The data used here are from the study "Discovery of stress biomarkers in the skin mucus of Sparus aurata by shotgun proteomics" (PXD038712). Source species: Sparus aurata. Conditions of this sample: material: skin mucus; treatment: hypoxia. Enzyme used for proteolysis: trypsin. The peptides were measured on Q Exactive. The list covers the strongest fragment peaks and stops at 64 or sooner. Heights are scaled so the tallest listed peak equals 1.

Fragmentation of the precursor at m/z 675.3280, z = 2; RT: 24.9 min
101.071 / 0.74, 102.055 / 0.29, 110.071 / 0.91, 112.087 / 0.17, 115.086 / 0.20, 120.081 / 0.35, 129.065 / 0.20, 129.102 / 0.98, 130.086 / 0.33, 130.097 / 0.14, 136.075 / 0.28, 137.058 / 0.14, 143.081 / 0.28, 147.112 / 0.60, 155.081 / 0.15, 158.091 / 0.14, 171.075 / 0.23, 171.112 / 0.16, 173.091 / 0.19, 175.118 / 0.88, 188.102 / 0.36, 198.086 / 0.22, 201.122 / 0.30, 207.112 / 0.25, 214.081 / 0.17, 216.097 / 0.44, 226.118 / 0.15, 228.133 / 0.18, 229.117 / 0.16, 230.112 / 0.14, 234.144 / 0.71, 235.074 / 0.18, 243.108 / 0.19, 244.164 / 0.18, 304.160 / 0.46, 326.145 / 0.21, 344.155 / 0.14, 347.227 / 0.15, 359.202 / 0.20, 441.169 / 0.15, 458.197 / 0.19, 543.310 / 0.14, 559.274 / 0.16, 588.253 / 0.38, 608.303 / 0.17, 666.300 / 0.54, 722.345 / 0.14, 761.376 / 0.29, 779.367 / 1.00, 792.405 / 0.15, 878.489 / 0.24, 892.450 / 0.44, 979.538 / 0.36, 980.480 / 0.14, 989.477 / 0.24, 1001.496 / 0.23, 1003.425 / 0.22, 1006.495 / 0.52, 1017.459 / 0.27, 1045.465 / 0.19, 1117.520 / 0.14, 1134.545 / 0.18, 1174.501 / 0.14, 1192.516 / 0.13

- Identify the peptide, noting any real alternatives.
  NTQNLGNC[Carbamidomethyl]TISK
Est. probability: 0.99

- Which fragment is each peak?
  y1+ 147.112; y2+ 234.144; y3+ 347.227; y5+ 608.303; y6+ 722.345; y7+ 779.367; y8+ 892.450; y9+ 1006.495; y10+ 1134.545; b2+ 216.097; b3+ 344.155; b4+ 458.197; b9+ 1003.425; y1-H2O+ 129.102; y1-NH3+ 130.086; y10-NH3+ 1117.520; b2-H2O+ 198.086; b3-H2O+ 326.145; b4-NH3+ 441.169; a2+ 188.102; immonium Q 101.071

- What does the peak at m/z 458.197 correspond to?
  The peak at m/z 458.197 is assigned to b4+, which represents the first 4 residues (NTQN), charge 1+.

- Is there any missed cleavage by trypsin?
  None.